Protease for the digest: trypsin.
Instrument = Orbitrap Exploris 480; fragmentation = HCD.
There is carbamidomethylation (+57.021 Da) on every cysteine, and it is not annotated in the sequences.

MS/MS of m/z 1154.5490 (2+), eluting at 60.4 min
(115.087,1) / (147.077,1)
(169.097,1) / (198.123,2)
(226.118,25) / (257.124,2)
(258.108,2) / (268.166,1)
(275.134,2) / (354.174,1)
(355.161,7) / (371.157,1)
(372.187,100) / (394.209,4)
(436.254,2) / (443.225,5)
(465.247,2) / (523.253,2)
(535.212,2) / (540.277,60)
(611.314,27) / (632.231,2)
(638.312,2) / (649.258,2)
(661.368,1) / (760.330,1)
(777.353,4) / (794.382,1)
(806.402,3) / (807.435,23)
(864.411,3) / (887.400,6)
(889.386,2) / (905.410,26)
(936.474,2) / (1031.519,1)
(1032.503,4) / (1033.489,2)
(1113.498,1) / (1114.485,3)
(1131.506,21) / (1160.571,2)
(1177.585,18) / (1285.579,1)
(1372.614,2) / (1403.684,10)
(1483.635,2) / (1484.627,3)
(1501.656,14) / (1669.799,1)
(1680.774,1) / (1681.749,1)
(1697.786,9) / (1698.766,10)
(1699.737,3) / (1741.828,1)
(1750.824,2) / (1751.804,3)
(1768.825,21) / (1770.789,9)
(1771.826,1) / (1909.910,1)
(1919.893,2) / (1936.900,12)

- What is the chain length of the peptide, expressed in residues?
  22 residues in total.

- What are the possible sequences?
  1) GYDQANKQPEPGSEPVAPAPQQ (0.99)

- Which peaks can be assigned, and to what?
  147.077 y1, 275.134 y2, 372.187 y3, 443.225 y4, 540.277 y5, 611.314 y6, 807.435 y8, 936.474 y9, 1177.585 y12, 1403.684 y14, 535.212 b5, 649.258 b6, 777.353 b7, 905.410 b8, 1131.506 b10, 1285.579 b12, 1372.614 b13, 1501.656 b14, 1697.786 b16, 1768.825 b17, 1936.900 b19, 257.124 y2-H2O, 258.108 y2-NH3, 354.174 y3-H2O, 355.161 y3-NH3, 523.253 y5-NH3, 632.231 b6-NH3, 760.330 b7-NH3, 887.400 b8-H2O, 1113.498 b10-H2O, 1114.485 b10-NH3, 1483.635 b14-H2O, 1484.627 b14-NH3, 169.097 AP internal, 198.123 QP-CO internal, 226.118 QP internal, 268.166 PVA internal, 371.157 EPGS internal, 394.209 PAPQ internal, 436.254 PVAPA internal